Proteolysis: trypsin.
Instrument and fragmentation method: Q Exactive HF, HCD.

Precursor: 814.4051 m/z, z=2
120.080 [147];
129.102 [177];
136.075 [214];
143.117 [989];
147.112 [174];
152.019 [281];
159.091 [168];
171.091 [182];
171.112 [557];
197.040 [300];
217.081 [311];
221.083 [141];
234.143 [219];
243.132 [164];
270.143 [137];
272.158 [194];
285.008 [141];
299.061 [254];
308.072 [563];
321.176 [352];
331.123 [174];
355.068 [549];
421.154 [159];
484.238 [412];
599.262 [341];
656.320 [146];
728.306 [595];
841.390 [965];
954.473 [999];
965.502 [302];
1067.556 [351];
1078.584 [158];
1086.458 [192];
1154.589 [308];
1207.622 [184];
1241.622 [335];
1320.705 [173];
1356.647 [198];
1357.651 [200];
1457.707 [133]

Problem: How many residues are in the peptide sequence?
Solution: Residue count: 15.

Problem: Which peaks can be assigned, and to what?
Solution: 147.112 is y1 +K, 234.143 is y2 +S, 321.176 is y3 +S, 484.238 is y4 +Y, 599.262 is y5 +D, 728.306 is y6 +E, 841.390 is y7 +L, 954.473 is y8 +L, 1067.556 is y9 +L, 1154.589 is y10 +S, 1241.622 is y11 +S, 1356.647 is y12 +D, 171.112 is b2 +GL, 272.158 is b3 +T, 129.102 is y1-H2O, 656.320 is b7-H2O, 143.117 is a2, 217.081 is int(TD), 243.132 is int(LE), 136.075 is imm. Y, 1357.651 is y12 iso1

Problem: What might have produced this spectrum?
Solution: GLTDSSLLLEDYSSK (secure)

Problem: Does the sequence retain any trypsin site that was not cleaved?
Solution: None were missed.

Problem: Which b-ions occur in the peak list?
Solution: b2 and b3.

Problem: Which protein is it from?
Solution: Myomesin-1 (Myom1, Q62234), residues 108 to 122.